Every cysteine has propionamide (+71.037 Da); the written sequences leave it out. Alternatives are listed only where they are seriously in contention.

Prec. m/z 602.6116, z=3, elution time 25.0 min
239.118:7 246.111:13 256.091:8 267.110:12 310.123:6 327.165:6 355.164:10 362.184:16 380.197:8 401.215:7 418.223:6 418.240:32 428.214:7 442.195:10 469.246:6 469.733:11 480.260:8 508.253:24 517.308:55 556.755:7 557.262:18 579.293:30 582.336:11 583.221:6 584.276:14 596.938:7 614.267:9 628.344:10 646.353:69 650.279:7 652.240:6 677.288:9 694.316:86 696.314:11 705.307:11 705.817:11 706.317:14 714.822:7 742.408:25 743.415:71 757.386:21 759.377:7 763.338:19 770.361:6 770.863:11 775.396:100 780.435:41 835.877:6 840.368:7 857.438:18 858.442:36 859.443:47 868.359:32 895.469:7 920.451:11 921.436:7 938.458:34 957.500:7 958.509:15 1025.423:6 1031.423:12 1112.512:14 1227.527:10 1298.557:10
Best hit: HELQAN[+0.9840]CYEEVKDR [0.99]
Modified residues: deamidation on N6
Molecular formula: C75H116N22O28S
Theoretical neutral mass: 1804.8050 Da
Error: +4.4 ppm
Bonds covered: 10 of 13
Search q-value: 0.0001
Protein: Cofilin-1 (CFL1, P23528)
Precursor neutral mass: 1804.813 Da
Stretches of unproven order: H1-E2, K12-R14
Interpreted peaks:
239.118 a2
267.110 b2
362.184 b3-H2O
380.197 b3
401.215 y3-NH3
418.240 y3
428.214 int(LQAN[+0.9840])
469.733 y7²⁺
480.260 a4
508.253 b4
517.308 y4
556.755 y8²⁺
579.293 b5
596.938 p-NH3³⁺
614.267 y9²⁺
628.344 y5-H2O
646.353 y5
677.288 b6-NH3
694.316 b6
705.307 y11-NH3²⁺
757.386 y6-H2O
770.361 y12²⁺
770.863 y12²⁺ iso1
775.396 y6
840.368 a7
868.359 b7
920.451 y7-H2O
921.436 y7-NH3
938.458 y7
1031.423 b8
1112.512 y8
1227.527 y9
1298.557 y10

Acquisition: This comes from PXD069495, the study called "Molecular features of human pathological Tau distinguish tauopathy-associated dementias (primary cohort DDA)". Sample origin: Homo sapiens. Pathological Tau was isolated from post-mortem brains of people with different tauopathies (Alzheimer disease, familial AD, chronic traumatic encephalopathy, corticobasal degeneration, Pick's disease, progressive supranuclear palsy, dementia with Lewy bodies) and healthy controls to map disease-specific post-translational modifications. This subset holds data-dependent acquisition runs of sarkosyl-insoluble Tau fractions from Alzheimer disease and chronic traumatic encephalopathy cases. Sample conditions: material: cerebral cortex; clinical group: chronic traumatic encephalopathy; extract: sarkosyl-insoluble fraction. The digestion used trypsin. Recorded on timsTOF Pro.